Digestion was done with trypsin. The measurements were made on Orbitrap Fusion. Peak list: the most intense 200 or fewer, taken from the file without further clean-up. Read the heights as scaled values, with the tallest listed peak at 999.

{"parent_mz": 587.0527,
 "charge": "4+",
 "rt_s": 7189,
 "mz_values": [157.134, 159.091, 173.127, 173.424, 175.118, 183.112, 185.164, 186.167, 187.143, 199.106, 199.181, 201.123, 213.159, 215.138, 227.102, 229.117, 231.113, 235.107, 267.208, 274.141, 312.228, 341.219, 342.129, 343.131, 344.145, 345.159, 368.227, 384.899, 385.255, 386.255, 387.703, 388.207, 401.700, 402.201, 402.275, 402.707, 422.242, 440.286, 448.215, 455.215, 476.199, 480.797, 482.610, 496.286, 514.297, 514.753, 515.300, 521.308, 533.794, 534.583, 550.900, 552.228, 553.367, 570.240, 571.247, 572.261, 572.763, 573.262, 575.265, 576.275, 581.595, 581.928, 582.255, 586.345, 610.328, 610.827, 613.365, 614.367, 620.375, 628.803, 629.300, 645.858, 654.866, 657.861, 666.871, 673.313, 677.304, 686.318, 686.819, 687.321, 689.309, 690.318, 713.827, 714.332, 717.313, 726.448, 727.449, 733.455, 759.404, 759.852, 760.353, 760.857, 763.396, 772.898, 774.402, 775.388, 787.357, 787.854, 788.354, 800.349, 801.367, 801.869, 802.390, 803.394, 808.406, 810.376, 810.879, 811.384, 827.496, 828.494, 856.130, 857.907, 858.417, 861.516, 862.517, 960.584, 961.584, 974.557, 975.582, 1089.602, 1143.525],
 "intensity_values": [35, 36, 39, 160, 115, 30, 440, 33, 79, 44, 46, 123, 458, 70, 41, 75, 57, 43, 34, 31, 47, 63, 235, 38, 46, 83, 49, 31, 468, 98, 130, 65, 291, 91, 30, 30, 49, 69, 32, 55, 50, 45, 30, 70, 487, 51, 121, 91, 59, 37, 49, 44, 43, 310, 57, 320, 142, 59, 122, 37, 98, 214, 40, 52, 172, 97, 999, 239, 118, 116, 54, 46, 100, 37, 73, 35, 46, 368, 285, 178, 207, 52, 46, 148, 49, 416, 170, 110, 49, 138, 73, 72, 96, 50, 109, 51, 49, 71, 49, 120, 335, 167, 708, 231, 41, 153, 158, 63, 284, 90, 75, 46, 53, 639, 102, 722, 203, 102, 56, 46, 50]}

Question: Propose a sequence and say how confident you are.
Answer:
- SHHNVGGLPEDLDFTLVEPLR 99%

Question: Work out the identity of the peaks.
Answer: 175.118 y1, 185.164 internal-LV-CO, 186.167 internal-LV-CO isotope, 187.143 internal-TL-CO, 199.106 internal-PE-CO, 201.123 internal-DL-CO, 213.159 internal-LV, 215.138 internal-TL, 227.102 internal-PE, 229.117 internal-DL, 342.129 internal-PED, 343.131 internal-PED isotope, 344.145 b3-H2O, 345.159 b7^2, 368.227 y3-NH3, 385.255 y3, 386.255 y3 isotope, 401.700 b8^2, 402.201 b8^2 isotope, 402.707 b8^2 2nd isotope, 455.215 internal-LPED, 476.199 b4, 496.286 y4-H2O, 514.297 y4, 514.753 b10^2, 515.300 y4 isotope, 570.240 internal-PEDLD, 571.247 internal-PEDLD isotope, 572.261 b11^2, 572.763 b11^2 isotope, 573.262 b11^2 2nd isotope, 575.265 b5, 613.365 y5, 614.367 y5 isotope, 628.803 b12^2, 629.300 b12^2 isotope, 677.304 b13-H2O^2, 686.318 b13^2, 686.819 b13^2 isotope, 687.321 b13^2 2nd isotope, 689.309 b7, 690.318 b7 isotope, 726.448 y6, 727.449 y6 isotope, 759.852 b14^2, 760.353 b14^2 isotope, 760.857 b14^2 2nd isotope, 763.396 y13-H2O^2, 774.402 a8, 801.367 b15-H2O^2, 801.869 b15-H2O^2 isotope, 802.390 b8, 803.394 b8 isotope, 810.376 b15^2, 810.879 b15^2 isotope, 811.384 b15^2 2nd isotope, 827.496 y7, 828.494 y7 isotope, 857.907 b16-H2O^2, 974.557 y8, 1089.602 y9, 1143.525 b11

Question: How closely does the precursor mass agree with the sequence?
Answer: Since the calculated m/z is 587.0526, the error works out to +0.2 ppm.

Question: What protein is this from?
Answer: GMP synthase (glutamine-hydrolyzing) (ABID13_001687, A0ABV2FVK3, Enterocloster citroniae), residues 264 to 284; number of other genes with the same peptide: 2.

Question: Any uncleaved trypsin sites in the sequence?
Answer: No.